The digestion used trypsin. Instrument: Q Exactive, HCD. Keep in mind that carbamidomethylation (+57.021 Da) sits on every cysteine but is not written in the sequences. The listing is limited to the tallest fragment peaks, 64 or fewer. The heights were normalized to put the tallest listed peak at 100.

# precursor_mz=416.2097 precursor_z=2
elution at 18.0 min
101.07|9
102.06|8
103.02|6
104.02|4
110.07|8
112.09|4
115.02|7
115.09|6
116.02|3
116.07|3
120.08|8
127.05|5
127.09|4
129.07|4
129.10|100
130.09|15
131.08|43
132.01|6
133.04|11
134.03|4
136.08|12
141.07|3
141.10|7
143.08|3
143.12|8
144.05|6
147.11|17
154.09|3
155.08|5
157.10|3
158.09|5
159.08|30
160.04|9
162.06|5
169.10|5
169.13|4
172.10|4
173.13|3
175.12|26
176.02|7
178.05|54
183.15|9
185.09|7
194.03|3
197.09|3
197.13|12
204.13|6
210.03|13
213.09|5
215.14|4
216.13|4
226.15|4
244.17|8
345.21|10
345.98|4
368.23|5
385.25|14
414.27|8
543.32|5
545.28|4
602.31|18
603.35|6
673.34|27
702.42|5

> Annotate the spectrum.
| m/z | ion |
|---|---|
| 175.12 | y1 |
| 385.25 | y3 |
| 545.28 | y4 |
| 602.31 | y5 |
| 673.34 | y6 |
| 159.08 | b2 |
| 158.09 | y1-NH3 |
| 368.23 | y3-NH3 |
| 141.07 | b2-H2O |
| 131.08 | a2 |
| 112.09 | imm(R-NH3) |
| 133.04 | imm(C(cam)) |

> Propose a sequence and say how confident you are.
SAAGCPLR
How sure: 0.99

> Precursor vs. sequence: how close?
The calculated m/z comes out at 416.2107, for an error of -2.4 ppm.